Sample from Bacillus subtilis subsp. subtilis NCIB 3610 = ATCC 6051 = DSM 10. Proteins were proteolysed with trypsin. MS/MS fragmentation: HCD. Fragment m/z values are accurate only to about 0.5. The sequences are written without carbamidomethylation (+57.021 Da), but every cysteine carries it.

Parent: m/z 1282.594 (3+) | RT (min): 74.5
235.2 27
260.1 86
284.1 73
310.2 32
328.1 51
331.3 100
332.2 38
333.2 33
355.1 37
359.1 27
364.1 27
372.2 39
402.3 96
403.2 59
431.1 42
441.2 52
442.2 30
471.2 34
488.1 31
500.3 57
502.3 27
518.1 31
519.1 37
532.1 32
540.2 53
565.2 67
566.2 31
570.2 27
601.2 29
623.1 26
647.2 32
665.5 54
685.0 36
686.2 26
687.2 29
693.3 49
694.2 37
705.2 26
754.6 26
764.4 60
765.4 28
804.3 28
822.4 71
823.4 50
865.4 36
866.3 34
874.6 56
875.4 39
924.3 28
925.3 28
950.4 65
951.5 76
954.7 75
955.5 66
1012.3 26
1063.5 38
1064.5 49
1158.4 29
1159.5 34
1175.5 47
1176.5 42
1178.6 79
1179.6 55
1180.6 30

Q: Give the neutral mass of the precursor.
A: Neutral mass = 3 × (m/z − 1.00728) = 3844.760 Da.

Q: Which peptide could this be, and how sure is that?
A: {"GQWSVFCFYPADFSFVCPTELEDLQEQYAALK": "firm, 99%"}

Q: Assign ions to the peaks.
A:
260.1  y2
331.3  y3
402.3  y4
565.2  y5
693.3  y6
822.4  y7
950.4  y8
1063.5  y9
1178.6  y10
954.7  y16++
372.2  b3
705.2  b6
865.4  b7
1012.3  b8
1175.5  b9
804.3  y7-H2O
687.2  b6-H2O
1158.4  b9-NH3
566.2  y5 13C
1176.5  b9 13C
1179.6  y10 13C

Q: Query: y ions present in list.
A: y2, y3, y4, y5, y6, y7, y8, y9, y10 and y16.

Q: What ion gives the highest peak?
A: The peak at m/z 331.3 is assigned to y3, which represents the last 3 residues (ALK), charge 1+.

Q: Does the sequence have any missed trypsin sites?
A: Count: 0.

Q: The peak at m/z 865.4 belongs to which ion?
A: At m/z 865.4: b7, corresponding to the first 7 residues (GQWSVFC), charge 1+.